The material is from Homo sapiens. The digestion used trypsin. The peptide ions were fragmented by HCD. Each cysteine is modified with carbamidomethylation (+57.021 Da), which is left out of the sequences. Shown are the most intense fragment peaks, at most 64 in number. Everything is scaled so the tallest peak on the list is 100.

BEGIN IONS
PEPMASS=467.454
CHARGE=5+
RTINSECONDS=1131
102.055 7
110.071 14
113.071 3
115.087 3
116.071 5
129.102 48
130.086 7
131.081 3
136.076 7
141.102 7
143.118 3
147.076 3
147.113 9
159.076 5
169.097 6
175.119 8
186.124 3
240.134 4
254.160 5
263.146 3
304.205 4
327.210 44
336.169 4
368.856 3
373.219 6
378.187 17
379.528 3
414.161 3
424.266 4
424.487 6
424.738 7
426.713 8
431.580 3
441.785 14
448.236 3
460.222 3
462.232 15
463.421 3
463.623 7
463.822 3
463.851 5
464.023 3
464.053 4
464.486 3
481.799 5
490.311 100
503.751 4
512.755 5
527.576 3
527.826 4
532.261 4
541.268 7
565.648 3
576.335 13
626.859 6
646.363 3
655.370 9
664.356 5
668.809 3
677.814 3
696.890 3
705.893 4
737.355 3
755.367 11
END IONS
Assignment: RPKEEDPATGTGDPPRKKPTR
Confidence in the match: almost certain
Alternatives: -
Matched intensity: 64%
Neutral mass: 2332.234 Da
Explained peaks:
102.06	E immonium
131.08	TG-CO internal
141.10	PA-CO internal
159.08	TG internal
169.10	PA internal
175.12	y(1)
254.16	b(2)
327.21	y(8)^3+
373.22	y(3)
378.19	b(6)^2+
426.71	b(7)^2+
441.79	y(7)^2+
462.23	b(8)^2+
463.85	precursor-H2O^5+
464.05	precursor-H2O^5+ isotope
481.80	y(8)-NH3^2+
490.31	y(8)^2+
503.75	b(9)-H2O^2+
512.76	b(9)^2+
532.26	b(10)-H2O^2+
541.27	b(10)^2+
576.34	y(10)^2+
626.86	y(11)^2+
646.36	y(12)-H2O^2+
655.37	y(12)^2+
668.81	b(13)-H2O^2+
677.81	b(13)^2+
696.89	y(13)-H2O^2+
705.89	y(13)^2+
737.36	b(6)-H2O
755.37	b(6)